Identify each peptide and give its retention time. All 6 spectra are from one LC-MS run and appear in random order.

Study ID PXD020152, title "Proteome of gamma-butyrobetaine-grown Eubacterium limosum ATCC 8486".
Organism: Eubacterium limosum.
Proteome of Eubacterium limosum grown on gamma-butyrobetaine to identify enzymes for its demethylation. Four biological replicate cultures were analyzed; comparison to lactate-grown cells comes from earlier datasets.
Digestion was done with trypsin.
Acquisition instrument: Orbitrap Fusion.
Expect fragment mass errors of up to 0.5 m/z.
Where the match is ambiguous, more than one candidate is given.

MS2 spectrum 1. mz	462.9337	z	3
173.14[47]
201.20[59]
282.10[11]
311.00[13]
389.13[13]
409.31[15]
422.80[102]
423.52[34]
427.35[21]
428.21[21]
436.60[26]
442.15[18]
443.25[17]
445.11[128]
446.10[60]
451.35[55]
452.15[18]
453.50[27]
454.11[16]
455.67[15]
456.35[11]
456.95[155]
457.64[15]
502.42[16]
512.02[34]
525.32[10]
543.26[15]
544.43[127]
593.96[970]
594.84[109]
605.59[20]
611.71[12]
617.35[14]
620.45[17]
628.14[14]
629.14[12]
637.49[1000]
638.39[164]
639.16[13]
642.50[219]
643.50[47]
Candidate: LSVNEVKDILEK [0.99]
Matched peaks:
mz,ion
173.14,a2
201.20,b2
422.80,y7^2
456.95,p-H2O^3
544.43,y9^2
593.96,y10^2
637.49,y11^2
642.50,b6
643.50,b6 13C
Eluted at 30.8 min

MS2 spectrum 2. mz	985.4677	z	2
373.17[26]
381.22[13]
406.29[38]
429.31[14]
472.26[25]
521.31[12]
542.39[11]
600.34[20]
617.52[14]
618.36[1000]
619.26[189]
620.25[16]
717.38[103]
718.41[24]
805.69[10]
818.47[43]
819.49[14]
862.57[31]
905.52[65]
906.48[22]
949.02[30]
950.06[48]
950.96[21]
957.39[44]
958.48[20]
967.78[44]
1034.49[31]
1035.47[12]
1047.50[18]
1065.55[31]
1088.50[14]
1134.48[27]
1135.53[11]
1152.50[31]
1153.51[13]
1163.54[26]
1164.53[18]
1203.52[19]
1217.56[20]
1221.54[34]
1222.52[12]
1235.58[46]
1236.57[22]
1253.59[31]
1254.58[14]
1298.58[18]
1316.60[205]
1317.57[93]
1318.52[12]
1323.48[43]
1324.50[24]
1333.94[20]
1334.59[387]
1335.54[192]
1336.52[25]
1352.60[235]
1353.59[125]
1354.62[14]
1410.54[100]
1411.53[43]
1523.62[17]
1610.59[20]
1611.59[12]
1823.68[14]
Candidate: FVLSLSC[+57.0215]EESTVPDC[+57.0215]VK [0.99]
Matched peaks:
mz,ion
406.29,y3
521.31,y4
600.34,y5-H2O
618.36,y5
619.26,y5 13C
717.38,y6
718.41,y6 13C
818.47,y7
819.49,y7 13C
862.57,y15^2
905.52,y8
906.48,y8 13C
1034.49,y9
1035.47,y9 13C
1065.55,b9
1134.48,b10-H2O
1135.53,b10-H2O 13C
1152.50,b10
1153.51,b10 13C
1163.54,y10
1164.53,y10 13C
1235.58,b11-H2O
1236.57,b11-H2O 13C
1253.59,b11
1254.58,b11 13C
1323.48,y11
1324.50,y11 13C
1334.59,b12-H2O
1335.54,b12-H2O 13C
1352.60,b12
1353.59,b12 13C
1410.54,y12
1411.53,y12 13C
Eluted at 32.1 min

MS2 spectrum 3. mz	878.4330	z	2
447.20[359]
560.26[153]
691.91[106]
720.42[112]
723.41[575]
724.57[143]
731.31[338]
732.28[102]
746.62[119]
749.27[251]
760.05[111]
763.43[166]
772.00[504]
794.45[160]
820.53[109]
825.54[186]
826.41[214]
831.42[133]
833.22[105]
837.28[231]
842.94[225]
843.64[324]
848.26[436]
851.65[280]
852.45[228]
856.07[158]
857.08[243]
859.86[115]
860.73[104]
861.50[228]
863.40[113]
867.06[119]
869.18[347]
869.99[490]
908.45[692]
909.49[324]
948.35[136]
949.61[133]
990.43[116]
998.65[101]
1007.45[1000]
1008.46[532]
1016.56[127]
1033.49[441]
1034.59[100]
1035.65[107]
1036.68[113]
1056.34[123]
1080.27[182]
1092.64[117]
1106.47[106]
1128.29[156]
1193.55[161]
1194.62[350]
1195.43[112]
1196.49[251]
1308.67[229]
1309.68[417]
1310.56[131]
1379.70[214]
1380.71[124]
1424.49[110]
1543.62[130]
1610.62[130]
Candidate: NVYADSVVNAYINGEK [0.99]
Matched peaks:
mz,ion
447.20,y4
560.26,y5
723.41,y6
724.57,y6 13C
731.31,b7-H2O
749.27,b7
772.00,y14^2
794.45,y7
831.42,b8-NH3
869.18,p-H2O^2
908.45,y8
909.49,y8 13C
1007.45,y9
1008.46,y9 13C
1016.56,b10-NH3
1033.49,b10
1034.59,b10 13C
1106.47,y10
1193.55,y11
1196.49,b11
1308.67,y12
1309.68,b12
1310.56,b12 13C
1379.70,y13
1380.71,y13 13C
Eluted at 31.9 min

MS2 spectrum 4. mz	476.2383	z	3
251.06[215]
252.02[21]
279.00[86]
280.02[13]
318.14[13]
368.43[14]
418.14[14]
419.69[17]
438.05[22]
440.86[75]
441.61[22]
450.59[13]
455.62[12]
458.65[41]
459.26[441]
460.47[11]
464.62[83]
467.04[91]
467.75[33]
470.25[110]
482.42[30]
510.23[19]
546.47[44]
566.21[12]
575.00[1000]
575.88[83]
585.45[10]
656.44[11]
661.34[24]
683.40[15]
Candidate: DYGQEVLDGFRK [0.99]
Matched peaks:
mz,ion
464.62,b4
482.42,y8^2
546.47,y9^2
575.00,y10^2
Eluted at 29.2 min

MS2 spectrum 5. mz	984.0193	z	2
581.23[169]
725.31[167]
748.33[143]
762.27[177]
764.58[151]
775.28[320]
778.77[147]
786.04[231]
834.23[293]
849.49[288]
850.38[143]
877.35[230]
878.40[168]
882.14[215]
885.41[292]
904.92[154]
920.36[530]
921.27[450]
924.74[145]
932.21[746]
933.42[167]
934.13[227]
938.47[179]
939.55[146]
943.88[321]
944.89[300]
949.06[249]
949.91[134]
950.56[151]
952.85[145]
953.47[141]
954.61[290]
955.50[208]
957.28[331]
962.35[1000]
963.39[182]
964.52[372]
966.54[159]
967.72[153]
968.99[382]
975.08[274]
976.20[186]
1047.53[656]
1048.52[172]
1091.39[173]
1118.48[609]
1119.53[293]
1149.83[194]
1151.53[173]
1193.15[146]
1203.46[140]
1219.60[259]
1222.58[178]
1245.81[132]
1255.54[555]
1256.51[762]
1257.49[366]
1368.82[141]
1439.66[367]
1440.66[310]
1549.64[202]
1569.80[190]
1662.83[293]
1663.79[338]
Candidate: TPTVEAIHAGLEC[+57.0215]GLISAK [0.99]
Matched peaks:
mz,ion
581.23,b6-H2O
748.33,y7
775.28,b15^2
849.49,b8
850.38,b8 13C
877.35,y8
878.40,y8 13C
920.36,b9
975.08,p-H2O^2
1047.53,y10
1048.52,y10 13C
1118.48,y11
1119.53,y11 13C
1219.60,b12
1255.54,y12
1439.66,y14
1440.66,y14 13C
1549.64,b15
1662.83,b16
1663.79,b16 13C
Eluted at 30.5 min

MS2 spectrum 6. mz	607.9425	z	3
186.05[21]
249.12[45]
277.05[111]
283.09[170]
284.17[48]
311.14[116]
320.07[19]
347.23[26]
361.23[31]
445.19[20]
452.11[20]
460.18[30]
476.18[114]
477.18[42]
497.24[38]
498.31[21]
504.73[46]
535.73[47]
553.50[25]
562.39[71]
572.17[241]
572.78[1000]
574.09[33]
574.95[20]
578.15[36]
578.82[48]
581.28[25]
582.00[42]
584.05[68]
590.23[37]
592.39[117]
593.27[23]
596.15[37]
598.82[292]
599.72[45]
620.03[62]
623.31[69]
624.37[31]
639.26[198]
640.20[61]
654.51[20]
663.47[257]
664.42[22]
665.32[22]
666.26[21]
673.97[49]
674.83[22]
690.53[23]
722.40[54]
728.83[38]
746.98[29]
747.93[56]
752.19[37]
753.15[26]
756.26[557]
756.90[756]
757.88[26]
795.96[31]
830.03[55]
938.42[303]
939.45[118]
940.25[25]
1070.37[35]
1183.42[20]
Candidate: YFWSDNKELYDEGR [0.99]
Matched peaks:
mz,ion
283.09,a2
311.14,b2
361.23,y3
476.18,y4
477.18,y4 13C
497.24,b3
535.73,b8^2
562.39,y9^2
592.39,b9^2
620.03,y10^2
639.26,y5
640.20,y5 13C
663.47,y11^2
673.97,b10^2
752.19,y6
756.26,y12^2
795.96,b12^2
830.03,y13^2
1070.37,b8
1183.42,b9
Eluted at 29.8 min